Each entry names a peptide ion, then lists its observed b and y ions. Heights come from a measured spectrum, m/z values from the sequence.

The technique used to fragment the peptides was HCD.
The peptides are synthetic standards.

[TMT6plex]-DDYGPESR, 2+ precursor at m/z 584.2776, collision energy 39
175.119   280 (y1)
262.151   1000 (y2)
345.197   190 (b1)
460.224   790 (b2)
488.246   50 (y4)
545.268   120 (y5)
623.287   180 (b3)
680.309   550 (b4)
708.331   750 (y6)
777.362   50 (b5)
823.358   220 (y7)
906.404   440 (b6)
993.436   80 (b7)

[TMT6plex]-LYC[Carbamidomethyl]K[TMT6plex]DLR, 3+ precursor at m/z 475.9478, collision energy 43
175.119   420 (y1)
288.203   1000 (y2)
343.254   150 (b1)
403.230   20 (y3)
506.318   90 (b2)
512.307   40 (b4(2+))
542.295   20 (y6(2+))
569.820   220 (b5(2+))
666.348   30 (b3)

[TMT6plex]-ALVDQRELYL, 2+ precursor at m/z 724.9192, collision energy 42
132.102   20 (y1)
295.165   170 (y2)
301.207   660 (b1)
414.291   620 (b2)
456.777   140 (b6(2+))
513.360   470 (b3)
521.298   120 (b7(2+))
577.840   50 (b8(2+))
628.387   1000 (b4)
659.372   40 (b9(2+))
693.393   50 (y5)
756.445   110 (b5)
821.452   730 (y6)
936.479   40 (y7)
1035.547   70 (y8)
1148.631   50 (y9)

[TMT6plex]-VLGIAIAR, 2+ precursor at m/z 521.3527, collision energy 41
175.119   930 (y1)
246.156   100 (y2)
329.239   460 (b1)
359.240   50 (y3)
430.277   80 (y4)
442.323   200 (b2)
499.344   600 (b3)
543.361   40 (y5)
600.383   260 (y6)
612.428   700 (b4)
683.465   1000 (b5)
713.467   470 (y7)
796.549   170 (b6)

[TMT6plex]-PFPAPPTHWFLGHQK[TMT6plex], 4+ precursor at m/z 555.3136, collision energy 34
321.200   130 (y3(2+))
349.711   60 (y4(2+))
376.276   300 (y1)
406.253   50 (y5(2+))
427.907   70 (y8(3+))
461.589   10 (y9(3+))
474.291   770 (b2)
479.787   80 (y6(2+))
493.940   70 (y10(3+))
504.334   320 (y2)
526.291   580 (y11(3+))
537.800   70 (b8(2+))
571.344   40 (b3)
572.827   210 (y7(2+))
630.840   60 (b9(2+))
631.344   40 (y14(3+))
641.356   230 (y8(2+))
642.381   1000 (b4)
691.880   110 (y9(2+))
698.415   130 (y4)
704.374   70 (b10(2+))
740.407   360 (y10(2+))
760.916   10 (b11(2+))
788.933   300 (y11(2+))
789.427   330 (b12(2+))
811.499   60 (y5)
824.451   20 (y12(2+))
937.534   40 (b7)
958.567   70 (y6)
1144.646   30 (y7)

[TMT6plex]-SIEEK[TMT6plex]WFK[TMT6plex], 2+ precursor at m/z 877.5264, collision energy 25
317.202   240 (b1)
376.276   1000 (y1)
430.286   380 (b2)
523.344   540 (y2)
533.844   770 (y4(2+))
559.329   420 (b3)
598.366   430 (y5(2+))
616.358   120 (b6(2+))
662.887   500 (y6(2+))
688.371   430 (b4)
689.892   490 (b7(2+))
709.423   460 (y3)
719.429   260 (y7(2+))
1045.629   430 (b5)
1066.681   440 (y4)
1195.724   380 (y5)
1231.709   240 (b6)
1324.767   340 (y6)
1378.777   630 (b7)
1437.851   210 (y7)

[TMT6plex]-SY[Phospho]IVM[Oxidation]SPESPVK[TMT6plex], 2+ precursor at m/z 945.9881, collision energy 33
317.202   210 (b1)
376.276   1000 (y1)
475.344   60 (y2)
560.232   300 (b2)
572.397   960 (y3)
659.429   630 (y4)
673.316   510 (b3)
772.384   670 (b4)
788.472   70 (y5)
885.524   970 (y6)
919.420   220 (b5)
972.556   450 (y7)
1006.452   130 (b6)
1119.592   100 (y8)
1218.660   60 (y9)
1232.547   90 (b8)
1319.579   30 (b9)
1331.744   20 (y10)
1515.700   60 (b11)

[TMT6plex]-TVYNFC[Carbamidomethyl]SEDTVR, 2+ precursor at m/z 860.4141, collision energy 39
175.119   730 (y1)
274.187   140 (y2)
331.218   840 (b1)
375.235   1000 (y3)
430.286   560 (b2)
490.262   220 (y4)
593.350   270 (b3)
619.305   40 (y5)
706.337   80 (y6)
707.393   460 (b4)
854.461   190 (b5)
866.367   80 (y7)
1013.436   100 (y8)
1014.492   90 (b6)
1101.524   40 (b7)
1127.479   110 (y9)
1230.566   40 (b8)
1290.542   190 (y10)
1345.593   120 (b9)
1389.610   110 (y11)
1446.641   30 (b10)

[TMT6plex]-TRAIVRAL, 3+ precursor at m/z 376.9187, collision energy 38
132.102   270 (y1)
203.139   110 (y2)
244.163   410 (b2(2+))
279.682   140 (b3(2+))
331.218   170 (b1)
336.224   370 (b4(2+))
359.240   160 (y3)
385.758   290 (b5(2+))
399.769   60 (y7(2+))
458.309   1000 (y4)
487.319   140 (b2)
558.356   20 (b3)
571.393   300 (y5)
642.430   290 (y6)
671.440   30 (b4)
770.509   50 (b5)

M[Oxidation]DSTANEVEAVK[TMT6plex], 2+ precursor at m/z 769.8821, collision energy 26
263.070   310 (b2)
350.102   130 (b3)
376.276   780 (y1)
451.149   60 (b4)
475.344   380 (y2)
522.186   120 (b5)
546.381   520 (y3)
636.229   60 (b6)
675.424   1000 (y4)
765.272   190 (b7)
774.492   600 (y5)
864.340   90 (b8)
903.535   290 (y6)
993.383   60 (b9)
1017.578   490 (y7)
1064.420   50 (b10)
1088.615   270 (y8)
1163.489   60 (b11)
1189.663   160 (y9)
1276.695   50 (y10)

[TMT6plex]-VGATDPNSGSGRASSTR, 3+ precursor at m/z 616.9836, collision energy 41
175.119   130 (y1)
276.167   20 (y2)
329.239   80 (b1)
363.199   10 (y3)
367.699   10 (y7(2+))
386.260   50 (b2)
439.726   20 (y9(2+))
450.231   40 (y4)
457.297   90 (b3)
483.242   20 (y10(2+))
521.268   70 (y5)
540.263   20 (y11(2+))
558.345   60 (b4)
588.789   1000 (y12(2+))
673.372   540 (b5)
760.856   40 (y16(2+))
837.916   10 (b16(2+))
1176.572   10 (y12)